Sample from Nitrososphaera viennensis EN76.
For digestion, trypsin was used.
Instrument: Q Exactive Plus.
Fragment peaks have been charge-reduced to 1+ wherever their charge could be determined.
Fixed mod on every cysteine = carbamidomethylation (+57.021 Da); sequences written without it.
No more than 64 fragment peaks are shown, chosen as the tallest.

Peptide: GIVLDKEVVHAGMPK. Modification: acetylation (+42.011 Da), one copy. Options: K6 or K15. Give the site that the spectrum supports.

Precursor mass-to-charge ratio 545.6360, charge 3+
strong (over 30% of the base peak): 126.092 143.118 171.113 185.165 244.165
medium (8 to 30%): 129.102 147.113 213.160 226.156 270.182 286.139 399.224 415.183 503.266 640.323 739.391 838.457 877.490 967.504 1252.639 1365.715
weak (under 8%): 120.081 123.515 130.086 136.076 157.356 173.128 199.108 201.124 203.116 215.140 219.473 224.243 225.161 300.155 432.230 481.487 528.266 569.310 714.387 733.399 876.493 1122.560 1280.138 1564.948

The assignment to K6 agrees with y2 at 244.165, b7 2+ at 399.224 and y9 at 967.504, while the assignment to K15 does not. The site of modification is K6; the peptide is GIVLDK(ac)EVVHAGMPK.

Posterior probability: 0.90
Identified fragments: {"imm(K(ac)-NH3)": 126.09, "y1-H2O": 129.10, "y1-NH3": 130.09, "a2": 143.12, "y1": 147.11, "b2": 171.11, "int IV-CO": 185.17, "int IV": 213.16, "y2-H2O": 226.16, "y2": 244.17, "b3": 270.18, "int DK(ac)": 286.14, "int K(ac)E": 300.16, "b7 2+": 399.22, "int DK(ac)E": 415.18, "y4": 432.23, "y5": 503.27, "int LDK(ac)E": 528.27, "y10 2+": 569.31, "y6": 640.32, "y7": 739.39, "y8": 838.46, "y9": 967.50, "y11": 1252.64, "y12": 1365.72}